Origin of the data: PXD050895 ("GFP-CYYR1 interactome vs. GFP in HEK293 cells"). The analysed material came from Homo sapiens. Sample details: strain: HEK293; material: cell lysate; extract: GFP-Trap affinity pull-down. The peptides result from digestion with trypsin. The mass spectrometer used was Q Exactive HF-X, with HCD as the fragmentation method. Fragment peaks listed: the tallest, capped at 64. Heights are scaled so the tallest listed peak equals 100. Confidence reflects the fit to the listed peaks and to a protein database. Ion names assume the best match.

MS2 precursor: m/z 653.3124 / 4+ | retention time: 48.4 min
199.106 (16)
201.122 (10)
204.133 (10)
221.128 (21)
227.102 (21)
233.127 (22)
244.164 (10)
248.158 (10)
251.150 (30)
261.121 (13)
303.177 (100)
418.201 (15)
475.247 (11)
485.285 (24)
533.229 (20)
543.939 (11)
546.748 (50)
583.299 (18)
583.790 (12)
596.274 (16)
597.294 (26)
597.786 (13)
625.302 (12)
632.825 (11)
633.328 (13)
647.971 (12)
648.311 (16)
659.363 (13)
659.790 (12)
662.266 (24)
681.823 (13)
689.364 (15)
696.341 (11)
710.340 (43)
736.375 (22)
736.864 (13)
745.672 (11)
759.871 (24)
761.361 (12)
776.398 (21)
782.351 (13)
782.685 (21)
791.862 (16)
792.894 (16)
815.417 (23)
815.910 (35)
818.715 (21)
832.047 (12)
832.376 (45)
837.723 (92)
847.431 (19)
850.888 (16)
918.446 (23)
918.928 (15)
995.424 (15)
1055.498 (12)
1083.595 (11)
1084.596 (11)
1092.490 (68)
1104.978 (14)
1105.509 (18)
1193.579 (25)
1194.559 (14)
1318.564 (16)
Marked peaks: y2 +QR at 303.177; y3 +D at 418.201; y4 +D at 533.229; y5 +E at 662.266; y7 +GL at 832.376; y9 +PY at 1092.490; y9^2 at 546.748; y11^2 +PE at 659.790; y21^3 at 818.715; y22^3 +G at 837.723; b14^2 at 759.871; b17^2 +PYG at 918.446
Call: VGGSSVDLHRFHPEPYGLEDDQR
Probability: 99%
Molecular formula: C113H168N34O38; Mass error: -2.1 ppm; Share of listed intensity explained: 37%